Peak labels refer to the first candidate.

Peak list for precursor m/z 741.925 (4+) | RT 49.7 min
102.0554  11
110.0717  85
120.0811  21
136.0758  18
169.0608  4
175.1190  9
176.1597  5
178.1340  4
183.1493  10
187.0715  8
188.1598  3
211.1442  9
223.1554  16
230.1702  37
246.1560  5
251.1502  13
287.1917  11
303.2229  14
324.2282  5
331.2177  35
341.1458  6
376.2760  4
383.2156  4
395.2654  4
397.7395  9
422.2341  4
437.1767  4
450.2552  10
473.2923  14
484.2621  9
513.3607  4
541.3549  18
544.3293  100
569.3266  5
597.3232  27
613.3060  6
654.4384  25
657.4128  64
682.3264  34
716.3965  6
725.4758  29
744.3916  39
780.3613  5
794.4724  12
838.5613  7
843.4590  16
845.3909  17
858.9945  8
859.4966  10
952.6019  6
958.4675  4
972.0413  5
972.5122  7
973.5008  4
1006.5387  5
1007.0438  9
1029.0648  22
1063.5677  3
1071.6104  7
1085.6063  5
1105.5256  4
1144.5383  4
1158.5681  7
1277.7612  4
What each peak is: no assignments
Candidates, best first: no reliable match
Observed mass: 2963.671 Da

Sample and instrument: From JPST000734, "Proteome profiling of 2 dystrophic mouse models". The sample comes from Mus musculus. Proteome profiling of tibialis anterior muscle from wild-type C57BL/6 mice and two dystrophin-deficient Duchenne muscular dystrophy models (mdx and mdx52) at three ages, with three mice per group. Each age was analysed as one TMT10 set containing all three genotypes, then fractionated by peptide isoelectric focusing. Sample conditions: strain: C57BL/6 background; material: tibialis anterior muscle; health: mixed: healthy and Duchenne muscular dystrophy models; multiplexed genotypes: wild type, mdx, mdx52 (3 mice each); fraction: IEF fraction 68. The digest was prepared with trypsin. Instrument: Q Exactive; fragmentation: HCD.